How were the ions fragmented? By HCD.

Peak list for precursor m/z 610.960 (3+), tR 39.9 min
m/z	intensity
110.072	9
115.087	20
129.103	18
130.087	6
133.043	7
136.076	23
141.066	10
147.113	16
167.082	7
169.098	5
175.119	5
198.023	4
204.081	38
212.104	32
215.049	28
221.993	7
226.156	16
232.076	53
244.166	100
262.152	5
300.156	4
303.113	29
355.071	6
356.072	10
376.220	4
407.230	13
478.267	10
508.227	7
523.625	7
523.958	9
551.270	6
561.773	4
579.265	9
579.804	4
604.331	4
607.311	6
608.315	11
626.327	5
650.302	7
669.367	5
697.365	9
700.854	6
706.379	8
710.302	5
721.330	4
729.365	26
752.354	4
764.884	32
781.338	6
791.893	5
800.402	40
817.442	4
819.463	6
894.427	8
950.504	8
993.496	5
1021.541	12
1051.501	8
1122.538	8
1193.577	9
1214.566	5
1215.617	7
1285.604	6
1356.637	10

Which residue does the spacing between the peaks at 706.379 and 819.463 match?
The gap is 113.084, which matches leucine or isoleucine (L/I), residue mass 113.084.

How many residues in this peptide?
Peptide length = 18 residues.

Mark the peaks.
* 244.166 = y2+
* 232.076 = b2+
* 800.402 = y16++
* 204.081 = a2+
* 764.884 = y15++
* 303.113 = b3+
* 729.365 = y14++
* 136.076 = immonium Y
* 129.103 = y1-H2O+
* 147.113 = y1+
* 226.156 = y2-H2O+
* 407.230 = y3+
* 1021.541 = y9+
* 608.315 = y11++
* 478.267 = y4+
* 110.072 = immonium H
* 706.379 = y6+
* 950.504 = y8+
* 1215.617 = y11+
* 133.043 = immonium C(cam)
* 607.311 = y5+
* 819.463 = y7+
* 700.854 = y13++
* 130.087 = y1-NH3+
* 791.893 = y16-NH3++
* 579.804 = y10++
* 300.156 = internal VEA

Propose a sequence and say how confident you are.
#1 AC(+57.02)AAGGQGHAMIVEAYPK: 99%

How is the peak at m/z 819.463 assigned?
The peak at m/z 819.463 is y7+: the last 7 residues (IVEAYPK), charge 1+.